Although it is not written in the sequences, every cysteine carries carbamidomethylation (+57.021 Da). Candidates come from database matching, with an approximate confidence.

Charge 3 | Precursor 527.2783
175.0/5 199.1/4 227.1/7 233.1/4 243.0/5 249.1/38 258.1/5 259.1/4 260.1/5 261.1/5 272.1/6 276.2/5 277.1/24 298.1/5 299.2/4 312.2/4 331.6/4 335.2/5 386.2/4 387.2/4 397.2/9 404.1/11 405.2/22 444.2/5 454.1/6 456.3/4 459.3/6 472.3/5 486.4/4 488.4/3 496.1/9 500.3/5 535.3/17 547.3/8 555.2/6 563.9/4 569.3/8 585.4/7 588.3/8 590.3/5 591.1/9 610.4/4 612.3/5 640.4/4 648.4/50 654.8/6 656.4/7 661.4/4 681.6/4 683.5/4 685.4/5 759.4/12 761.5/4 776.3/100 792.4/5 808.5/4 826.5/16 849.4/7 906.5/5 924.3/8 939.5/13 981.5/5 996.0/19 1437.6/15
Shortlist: {"AAEEALAGHAAEVAAAK": 0.99}
PTMs: none | Theoretical neutral mass: 1578.8002 Da | Precursor error: +8.1 ppm | Share of listed intensity explained: 9% | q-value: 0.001
Annotation:
459.3 → y5
472.3 → b5
585.4 → b6
588.3 → y6
590.3 → y13²⁺
656.4 → b7
1437.6 → y15

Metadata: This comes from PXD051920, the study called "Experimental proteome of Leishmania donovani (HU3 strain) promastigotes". The sample was sourced from Leishmania donovani. Sample details: strain: HU3; material: promastigote cells; time: mid-logarithmic growth phase; medium: RPMI with 10% fetal bovine serum and hemin. Enzymatic digestion was performed using trypsin. MS/MS acquired on LTQ Orbitrap Velos. Fragment masses are of low resolution, good to about 0.5 m/z.